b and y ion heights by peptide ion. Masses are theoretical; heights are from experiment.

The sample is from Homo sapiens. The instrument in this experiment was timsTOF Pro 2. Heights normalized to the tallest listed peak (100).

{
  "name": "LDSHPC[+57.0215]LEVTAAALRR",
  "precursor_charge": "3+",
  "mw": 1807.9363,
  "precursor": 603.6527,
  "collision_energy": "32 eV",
  "msms": [[316.150,23.0,"b3"],[329.211,10.0,"y6++"],[453.209,29.3,"b4"],[493.791,9.3,"y9++"],[515.341,19.7,"y4"],[550.333,32.3,"y10++"],[576.771,14.0,"b10++"],[586.378,14.0,"y5"],[630.348,16.7,"y11++"],[657.415,7.7,"y6"],[678.874,100.0,"y12++"],[683.327,7.0,"b13++"],[758.463,29.0,"y7"],[790.920,3.7,"y14++"],[823.377,3.7,"b7"],[848.433,8.0,"y15++"],[857.532,7.3,"y8"],[952.419,3.7,"b8"],[986.574,3.7,"y9"],[1051.488,4.0,"b9"],[1099.658,22.0,"y10"],[1356.742,9.0,"y12"]]
}

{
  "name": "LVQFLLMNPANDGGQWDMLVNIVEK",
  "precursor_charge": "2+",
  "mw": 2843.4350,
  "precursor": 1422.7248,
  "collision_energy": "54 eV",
  "msms": [[375.224,42.6,"y3"],[488.287,24.1,"b4"],[601.371,25.9,"b5"],[602.351,94.4,"y5"],[701.419,18.5,"y6"],[714.455,100.0,"b6"],[814.503,42.6,"y7"],[845.495,18.5,"b7"],[945.544,70.4,"y8"],[959.538,24.1,"b8"],[1060.571,83.3,"y9"],[1246.650,20.4,"y10"],[1413.719,64.8,"b13"],[1488.752,40.7,"y13"],[1598.800,46.3,"b15"]]
}

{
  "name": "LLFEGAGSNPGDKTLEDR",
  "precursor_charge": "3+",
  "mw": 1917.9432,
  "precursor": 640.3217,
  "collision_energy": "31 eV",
  "msms": [[290.146,19.3,"y2"],[374.244,8.1,"b3"],[503.286,16.3,"b4"],[515.762,25.9,"y9++"],[532.273,16.3,"y4"],[560.308,49.6,"b5"],[633.320,14.1,"y5"],[644.810,45.2,"y12++"],[680.329,58.5,"y13++"],[708.839,100.0,"y14++"],[761.415,39.3,"y6"],[773.361,32.6,"y15++"],[846.895,8.1,"y16++"],[903.437,17.0,"y17++"],[933.464,23.7,"y8"],[1030.516,31.1,"y9"],[1144.559,20.7,"y10"],[1288.613,45.2,"y12"],[1416.671,16.3,"y14"]]
}

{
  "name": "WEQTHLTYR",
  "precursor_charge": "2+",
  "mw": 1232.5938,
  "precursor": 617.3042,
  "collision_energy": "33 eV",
  "msms": [[316.129,18.7,"b2"],[338.182,23.2,"y2"],[439.230,48.3,"y3"],[444.188,8.6,"b3"],[545.235,22.1,"b4"],[552.314,100.0,"y4"],[682.294,14.2,"b5"],[689.373,48.7,"y5"],[790.421,88.4,"y6"],[896.426,16.9,"b7"],[918.479,60.3,"y7"],[1047.522,20.6,"y8"],[1059.489,7.9,"b8"]]
}

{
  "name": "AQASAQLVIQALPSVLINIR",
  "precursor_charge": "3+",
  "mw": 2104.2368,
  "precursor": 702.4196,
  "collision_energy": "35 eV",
  "msms": [[402.246,12.5,"y3"],[429.209,15.9,"b5"],[456.287,100.0,"y8++"],[515.330,19.9,"y4"],[557.268,15.9,"b6"],[612.377,11.9,"y11++"],[628.414,36.4,"y5"],[670.352,31.2,"b7"],[769.420,18.8,"b8"],[814.515,23.9,"y7"],[882.504,34.1,"b9"],[911.567,68.2,"y8"],[1081.600,5.7,"b11"],[1095.688,29.5,"y10"],[1223.747,21.6,"y11"],[1336.831,19.3,"y12"]]
}

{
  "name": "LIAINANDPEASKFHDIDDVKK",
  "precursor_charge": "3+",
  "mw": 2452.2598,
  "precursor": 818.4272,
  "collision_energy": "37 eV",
  "msms": [[275.208,48.4,"y2"],[298.213,72.0,"b3"],[374.276,65.6,"y3"],[411.297,34.4,"b4"],[485.254,31.2,"y8++"],[489.303,100.0,"y4"],[596.377,31.2,"b6"],[717.414,74.2,"y6"],[814.918,57.0,"y14++"],[825.446,22.6,"b8"],[832.441,33.3,"y7"],[872.431,34.4,"y15++"],[929.453,24.7,"y16++"],[964.971,57.0,"y17++"],[1021.993,80.7,"y18++"],[1040.503,41.9,"b19++"],[1078.535,30.1,"y19++"],[1114.053,58.1,"y20++"],[1170.595,22.6,"y21++"],[1244.663,10.8,"y10"],[1628.828,24.7,"y14"]]
}